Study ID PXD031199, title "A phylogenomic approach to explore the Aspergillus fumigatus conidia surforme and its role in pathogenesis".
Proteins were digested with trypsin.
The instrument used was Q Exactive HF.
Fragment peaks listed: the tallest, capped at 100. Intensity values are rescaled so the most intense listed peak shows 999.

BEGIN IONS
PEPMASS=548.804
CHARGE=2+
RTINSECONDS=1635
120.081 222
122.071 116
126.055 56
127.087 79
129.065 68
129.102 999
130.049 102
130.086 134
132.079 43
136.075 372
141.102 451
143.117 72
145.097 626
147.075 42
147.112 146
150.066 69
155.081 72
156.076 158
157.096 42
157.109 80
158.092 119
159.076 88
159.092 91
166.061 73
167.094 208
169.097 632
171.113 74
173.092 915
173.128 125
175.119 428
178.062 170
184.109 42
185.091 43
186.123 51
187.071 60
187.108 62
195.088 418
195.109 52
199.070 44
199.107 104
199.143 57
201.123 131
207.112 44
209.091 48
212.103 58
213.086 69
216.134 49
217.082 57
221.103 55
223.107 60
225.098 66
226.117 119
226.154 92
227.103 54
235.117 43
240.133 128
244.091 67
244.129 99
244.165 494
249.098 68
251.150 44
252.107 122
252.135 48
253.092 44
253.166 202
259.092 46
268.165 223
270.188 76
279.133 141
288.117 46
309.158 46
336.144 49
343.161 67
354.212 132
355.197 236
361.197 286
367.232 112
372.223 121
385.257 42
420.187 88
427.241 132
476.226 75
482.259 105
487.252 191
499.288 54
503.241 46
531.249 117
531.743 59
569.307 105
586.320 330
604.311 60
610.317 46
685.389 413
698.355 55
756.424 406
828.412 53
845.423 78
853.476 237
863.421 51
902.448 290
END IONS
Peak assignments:
147.112: y1
244.165: y2
372.223: y3
487.252: y4
586.320: y5
685.389: y6
756.424: y7
853.476: y8
427.241: y8^2
173.092: b2
244.129: b3
129.102: y1-H2O
130.086: y1-NH3
226.154: y2-H2O
354.212: y3-H2O
355.197: y3-NH3
155.081: b2-H2O
226.117: b3-H2O
145.097: a2
216.134: a3
240.133: int(AAP)
268.165: int(PAV)
343.161: int(VDQ)
367.232: int(PAVV)
482.259: int(PAVVD)
610.317: int(PAVVDQ)
Sequence: TAAPAVVDQPK (99%)
Calculated monoisotopic mass: 1095.5924 Da
Explained intensity: 45%
Backbone bonds with an ion: 9 of 10
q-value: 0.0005
Neutral mass: 1095.593 Da
Termini: one end was not made by the enzyme
Stretches of unproven order: T1-A2